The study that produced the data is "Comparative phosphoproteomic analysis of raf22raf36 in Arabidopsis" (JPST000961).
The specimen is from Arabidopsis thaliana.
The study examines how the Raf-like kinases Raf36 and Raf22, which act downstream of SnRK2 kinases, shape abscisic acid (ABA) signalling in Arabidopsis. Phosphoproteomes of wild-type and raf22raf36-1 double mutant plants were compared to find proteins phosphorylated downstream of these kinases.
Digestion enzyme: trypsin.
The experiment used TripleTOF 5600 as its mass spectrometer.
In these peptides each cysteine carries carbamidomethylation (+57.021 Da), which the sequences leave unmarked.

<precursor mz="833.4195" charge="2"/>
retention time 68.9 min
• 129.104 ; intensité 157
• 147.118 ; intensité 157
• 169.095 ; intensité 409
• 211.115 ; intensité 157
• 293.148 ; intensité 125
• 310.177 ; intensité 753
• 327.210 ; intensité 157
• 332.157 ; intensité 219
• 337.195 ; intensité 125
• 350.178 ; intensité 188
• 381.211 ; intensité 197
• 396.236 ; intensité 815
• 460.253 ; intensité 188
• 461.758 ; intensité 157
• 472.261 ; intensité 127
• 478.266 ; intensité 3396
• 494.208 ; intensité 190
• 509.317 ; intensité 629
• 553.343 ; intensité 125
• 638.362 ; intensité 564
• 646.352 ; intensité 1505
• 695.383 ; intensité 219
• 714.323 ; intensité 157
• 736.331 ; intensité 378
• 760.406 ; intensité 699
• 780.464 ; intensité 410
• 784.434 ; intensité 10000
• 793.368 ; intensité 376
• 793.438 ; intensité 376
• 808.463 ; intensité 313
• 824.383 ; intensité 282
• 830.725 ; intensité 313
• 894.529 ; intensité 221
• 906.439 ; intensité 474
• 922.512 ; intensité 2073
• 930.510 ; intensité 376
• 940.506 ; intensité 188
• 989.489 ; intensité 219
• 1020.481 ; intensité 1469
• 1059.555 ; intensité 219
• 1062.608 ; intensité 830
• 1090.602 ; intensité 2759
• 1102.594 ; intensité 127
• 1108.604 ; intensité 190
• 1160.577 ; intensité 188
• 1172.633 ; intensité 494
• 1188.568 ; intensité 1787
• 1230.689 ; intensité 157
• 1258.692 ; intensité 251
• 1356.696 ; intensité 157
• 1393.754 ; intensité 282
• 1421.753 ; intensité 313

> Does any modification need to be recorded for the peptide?
Yes - phosphorylation on S4.

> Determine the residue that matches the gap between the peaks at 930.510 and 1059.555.
Peak-to-peak difference 129.045; matches glutamate (E), residue mass 129.043.

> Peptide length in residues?
It has 15 residues.

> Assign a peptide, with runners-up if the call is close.
ARVS[Phospho]LEGLNPAPAYK
Estimated confidence: very strong, 99%
Close rivals: none

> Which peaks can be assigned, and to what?
310.177  y2
381.211  y3
478.266  y4
646.352  y6
760.406  y7
930.510  y9
1059.555  y10
1172.633  y11
327.210  b3
494.208  b4
736.331  b6
793.368  b7
906.439  b8
1020.481  b9
1188.568  b11
293.148  y2-NH3
460.253  y4-H2O
211.115  b2-NH3
396.236  b4-H3PO4
509.317  b5-H3PO4
638.362  b6-H3PO4
695.383  b7-H3PO4
808.463  b8-H3PO4
922.512  b9-H3PO4
461.758  b9-H3PO4++
1090.602  b11-H3PO4
1258.692  b13-H3PO4
1421.753  b14-H3PO4
1160.577  a11
784.434  p-H3PO4++
169.095  int(PA)
332.157  int(PAY)

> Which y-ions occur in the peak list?
y2, y3, y4, y6, y7, y9, y10 and y11.

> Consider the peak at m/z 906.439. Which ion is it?
m/z 906.439 represents b8, namely the first 8 residues (ARVSLEGL), charge 1+.

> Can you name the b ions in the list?
b3, b4, b6, b7, b8, b9 and b11.

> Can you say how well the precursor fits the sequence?
Against the calculated m/z of 833.4216, the error is -2.6 ppm.